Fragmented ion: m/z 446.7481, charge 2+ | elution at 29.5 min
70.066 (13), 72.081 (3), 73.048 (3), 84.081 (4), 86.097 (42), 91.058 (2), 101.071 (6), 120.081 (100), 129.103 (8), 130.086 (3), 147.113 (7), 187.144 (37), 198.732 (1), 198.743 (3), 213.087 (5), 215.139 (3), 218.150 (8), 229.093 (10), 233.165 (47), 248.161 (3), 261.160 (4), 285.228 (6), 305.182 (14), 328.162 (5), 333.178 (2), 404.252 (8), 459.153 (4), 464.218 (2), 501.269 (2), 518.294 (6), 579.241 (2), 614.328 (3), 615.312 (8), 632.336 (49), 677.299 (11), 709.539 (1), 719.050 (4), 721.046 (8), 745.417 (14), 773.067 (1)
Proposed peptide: FLNNVGTK
Confidence: 0.99
Close rivals: nothing close
Modified residues: none | Elemental formula: C40H65N11O12 | Precursor mass error: +0.3 ppm | Matched intensity: 74% | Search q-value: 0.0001 | Protein: Thimet oligopeptidase (M03 family) (G4LW91) | Residues: 275-282 | Precursor neutral mass: 891.482 Da | Order taken from the database: none
Explained peaks:
70.066 13 ?
72.081 3 imm(V)
73.048 3 ?
84.081 4 imm(K-NH3)
86.097 42 imm(L/I)
91.058 2 ?
101.071 6 ?
120.081 100 imm(F)
129.103 8 y1-H2O
130.086 3 y1-NH3
147.113 7 y1
187.144 37 ?
198.732 1 ?
198.743 3 ?
213.087 5 ?
215.139 3 ?
218.150 8 ?
229.093 10 int NN
233.165 47 a2
248.161 3 y2
261.160 4 b2
285.228 6 ?
305.182 14 y3
328.162 5 int NNV
333.178 2 ?
404.252 8 y4
459.153 4 ?
464.218 2 ?
501.269 2 y5-NH3
518.294 6 y5
579.241 2 ?
614.328 3 y6-H2O
615.312 8 y6-NH3
632.336 49 y6
677.299 11 ?
709.539 1 ?
719.050 4 ?
721.046 8 ?
745.417 14 y7
773.067 1 ?

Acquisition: Sample origin: Schistosoma mansoni. The sample: material: esophageal fragment; time: adult, 45 days after mouse infection. The protease used was trypsin.